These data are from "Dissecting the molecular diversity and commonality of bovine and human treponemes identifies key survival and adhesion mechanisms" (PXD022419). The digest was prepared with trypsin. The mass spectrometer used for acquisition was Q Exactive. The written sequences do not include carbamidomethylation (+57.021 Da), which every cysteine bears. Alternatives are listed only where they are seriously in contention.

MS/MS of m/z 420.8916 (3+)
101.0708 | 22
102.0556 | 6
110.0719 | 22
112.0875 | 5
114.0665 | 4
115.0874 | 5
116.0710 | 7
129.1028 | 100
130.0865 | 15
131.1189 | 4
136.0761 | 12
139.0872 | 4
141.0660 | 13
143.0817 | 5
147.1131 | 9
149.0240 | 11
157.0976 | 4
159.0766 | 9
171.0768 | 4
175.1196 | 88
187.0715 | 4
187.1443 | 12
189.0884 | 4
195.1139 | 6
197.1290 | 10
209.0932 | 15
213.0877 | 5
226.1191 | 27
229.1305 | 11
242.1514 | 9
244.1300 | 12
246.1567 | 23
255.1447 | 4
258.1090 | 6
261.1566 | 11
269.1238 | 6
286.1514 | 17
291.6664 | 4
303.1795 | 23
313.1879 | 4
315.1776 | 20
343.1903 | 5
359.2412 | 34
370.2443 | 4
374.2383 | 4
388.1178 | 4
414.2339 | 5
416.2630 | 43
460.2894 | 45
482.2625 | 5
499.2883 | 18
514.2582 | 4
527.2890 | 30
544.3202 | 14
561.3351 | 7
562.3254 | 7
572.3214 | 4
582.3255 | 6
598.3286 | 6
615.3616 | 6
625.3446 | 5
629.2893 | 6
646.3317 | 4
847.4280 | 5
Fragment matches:
ion	m/z
imm. R-NH3	112.09
a2	159.08
y1	175.12
b2	187.07
y2-NH3	229.13
y2	246.16
y3	359.24
b4	414.23
y4	460.29
y5	561.34
y8	847.43
Peptide: ADKVGNDTTLAR (99%)
Chemical formula: C51H89N17O20
Monoisotopic mass: 1259.6470 Da
Error: +4.7 ppm
Share of listed intensity explained: 28%
Backbone bonds with an ion: 7 of 11
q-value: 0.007
Protein: P-type Cu(+) transporter (HMPREF9195_02061, A0AA87TE69)
Position in protein: 324-335
Order not shown by the fragments: A1-D2, K3-V4, G5-D7